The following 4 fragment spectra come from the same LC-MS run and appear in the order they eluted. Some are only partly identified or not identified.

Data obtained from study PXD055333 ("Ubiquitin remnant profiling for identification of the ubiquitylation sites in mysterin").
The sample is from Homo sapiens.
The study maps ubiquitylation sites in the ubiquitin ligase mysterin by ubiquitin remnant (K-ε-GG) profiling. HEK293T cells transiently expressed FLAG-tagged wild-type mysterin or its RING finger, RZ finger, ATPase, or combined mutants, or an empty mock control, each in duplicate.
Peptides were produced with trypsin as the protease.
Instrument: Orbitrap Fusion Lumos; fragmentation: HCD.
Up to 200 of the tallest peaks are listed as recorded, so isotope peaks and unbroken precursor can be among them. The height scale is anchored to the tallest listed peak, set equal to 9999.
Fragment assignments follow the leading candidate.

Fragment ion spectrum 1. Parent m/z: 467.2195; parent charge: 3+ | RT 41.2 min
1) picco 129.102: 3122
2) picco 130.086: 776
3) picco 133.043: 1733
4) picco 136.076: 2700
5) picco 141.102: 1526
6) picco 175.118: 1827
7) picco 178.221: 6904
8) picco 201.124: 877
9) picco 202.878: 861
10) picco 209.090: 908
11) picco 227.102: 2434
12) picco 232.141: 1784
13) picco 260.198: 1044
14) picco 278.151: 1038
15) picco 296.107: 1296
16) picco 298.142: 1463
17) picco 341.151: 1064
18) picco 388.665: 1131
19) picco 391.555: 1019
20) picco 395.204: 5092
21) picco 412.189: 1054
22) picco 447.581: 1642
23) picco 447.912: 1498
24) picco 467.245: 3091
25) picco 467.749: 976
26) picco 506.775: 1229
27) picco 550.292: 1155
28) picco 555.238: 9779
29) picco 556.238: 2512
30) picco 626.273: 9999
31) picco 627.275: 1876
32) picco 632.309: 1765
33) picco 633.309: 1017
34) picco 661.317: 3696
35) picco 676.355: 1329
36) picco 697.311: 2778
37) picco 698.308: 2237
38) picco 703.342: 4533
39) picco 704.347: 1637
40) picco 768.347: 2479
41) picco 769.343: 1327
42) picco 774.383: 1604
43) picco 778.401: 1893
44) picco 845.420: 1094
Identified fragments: 626.273: y5, 555.238: y4, 395.204: y3, 703.342: b5, 697.311: y6, 136.076: imm. Y, 556.238: y4 iso1, 768.347: y7, 227.102: internal PE, 698.308: y6 iso1, 627.275: y5 iso1, 175.118: y1, 232.141: y2, 632.309: b4, 133.043: imm. C(cam), 704.347: b5 iso1, 774.383: b6, 298.142: internal PEA, 845.420: b7, 633.309: b4 iso1
Potential peptides:
  K[GG]YPEAAAC[Carbamidomethyl]YGR 99%
Theoretical neutral mass: 1398.6350 Da; From protein: E3 ubiquitin-protein ligase CHIP (STUB1, Q9UNE7); Measured neutral mass: 1398.637 Da

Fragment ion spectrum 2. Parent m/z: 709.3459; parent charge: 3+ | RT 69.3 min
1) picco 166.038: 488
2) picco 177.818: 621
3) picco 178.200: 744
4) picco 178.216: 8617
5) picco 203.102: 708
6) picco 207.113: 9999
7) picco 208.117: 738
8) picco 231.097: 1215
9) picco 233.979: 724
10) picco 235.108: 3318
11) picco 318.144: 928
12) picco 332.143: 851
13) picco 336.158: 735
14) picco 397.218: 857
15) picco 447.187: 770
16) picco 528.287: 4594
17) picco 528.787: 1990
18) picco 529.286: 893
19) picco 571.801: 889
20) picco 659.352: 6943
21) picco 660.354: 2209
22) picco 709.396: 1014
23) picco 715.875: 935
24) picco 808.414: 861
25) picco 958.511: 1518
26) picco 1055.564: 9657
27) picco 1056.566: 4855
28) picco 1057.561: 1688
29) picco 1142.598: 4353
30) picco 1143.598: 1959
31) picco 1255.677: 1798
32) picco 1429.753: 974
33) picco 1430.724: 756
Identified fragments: 207.113: a2, 1055.564: y8, 659.352: y5, 1056.566: y8 iso1, 528.287: y8++, 1142.598: y9, 235.108: b2, 660.354: y5 iso1, 528.787: y8++ iso1, 1143.598: y9 iso1, 1255.677: y10, 1057.561: y8 iso2, 958.511: y7, 231.097: internal TE, 1429.753: y12, 318.144: b3-H2O, 529.286: y8++ iso2, 571.801: y9++, 808.414: internal PGK[GG]PWQ, 397.218: internal PGK[GG], 332.143: internal TET, 447.187: b4-H2O, 208.117: a2 iso1, 336.158: b3, 203.102: internal TE-CO
Potential peptides:
  SFTETMSSLSPGK[GG]PWQTK 90%
Theoretical neutral mass: 2125.0150 Da; From protein: MYG1 exonuclease (MYG1, Q9HB07); Measured neutral mass: 2125.016 Da

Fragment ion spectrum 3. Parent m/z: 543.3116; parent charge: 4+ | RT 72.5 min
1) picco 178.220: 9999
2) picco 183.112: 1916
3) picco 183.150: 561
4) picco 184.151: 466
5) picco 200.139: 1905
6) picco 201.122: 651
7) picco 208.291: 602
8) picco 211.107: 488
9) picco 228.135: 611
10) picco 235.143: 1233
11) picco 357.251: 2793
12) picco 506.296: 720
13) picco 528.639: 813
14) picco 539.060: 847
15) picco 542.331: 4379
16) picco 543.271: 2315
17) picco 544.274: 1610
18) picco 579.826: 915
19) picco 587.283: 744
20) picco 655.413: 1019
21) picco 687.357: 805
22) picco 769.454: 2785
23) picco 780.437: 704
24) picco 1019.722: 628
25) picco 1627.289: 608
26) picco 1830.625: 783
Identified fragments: 357.251: y3, 769.454: y7, 200.139: a2, 655.413: y6, 539.060: precursor-NH3++++, 587.283: b5-H2O, 506.296: y8++, 228.135: b2, 211.107: b2-NH3
Potential peptides:
  QVYVDKLAELK[GG]NLGQPIK 65%
  QVYVDK[GG]LAELKNLGQPIK 20%
Positional isomers that this scan does not fully resolve.
From protein: Heat shock 70 kDa protein 4 (HSPA4, P34932); Measured neutral mass: 2169.217 Da

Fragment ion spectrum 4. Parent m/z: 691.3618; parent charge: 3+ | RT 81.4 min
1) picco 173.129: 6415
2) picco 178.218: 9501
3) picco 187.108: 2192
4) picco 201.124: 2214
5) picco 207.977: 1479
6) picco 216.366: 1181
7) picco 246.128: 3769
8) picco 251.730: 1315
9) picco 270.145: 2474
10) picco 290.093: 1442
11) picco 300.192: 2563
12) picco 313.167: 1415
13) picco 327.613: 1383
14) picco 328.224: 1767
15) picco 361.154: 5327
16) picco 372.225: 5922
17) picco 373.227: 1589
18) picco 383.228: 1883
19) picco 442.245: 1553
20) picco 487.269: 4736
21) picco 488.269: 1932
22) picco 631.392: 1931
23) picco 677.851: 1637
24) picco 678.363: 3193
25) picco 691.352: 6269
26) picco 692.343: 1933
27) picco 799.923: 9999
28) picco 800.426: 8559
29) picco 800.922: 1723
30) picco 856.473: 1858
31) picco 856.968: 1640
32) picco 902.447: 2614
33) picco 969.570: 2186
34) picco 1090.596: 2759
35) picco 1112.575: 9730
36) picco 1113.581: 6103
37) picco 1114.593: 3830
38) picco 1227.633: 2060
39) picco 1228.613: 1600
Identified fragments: 799.923: y13++, 1112.575: y10, 800.426: y13++ iso1, 173.129: a2, 1113.581: y10 iso1, 372.225: y4, 361.154: b3, 487.269: internal PFK[GG], 1114.593: y10 iso2, 902.447: y8, 201.124: b2, 488.269: internal PFK[GG] iso1, 856.473: y14++, 800.922: y13++ iso2, 856.968: y14++ iso1, 677.851: y11++, 373.227: y4 iso1
Potential peptides:
  SLC[Carbamidomethyl]IPFK[GG]PLC[Carbamidomethyl]ELQPGAK 90%
Theoretical neutral mass: 2071.0595 Da; From protein: Bifunctional glutamate/proline--tRNA ligase (EPRS1, P07814); Measured neutral mass: 2071.064 Da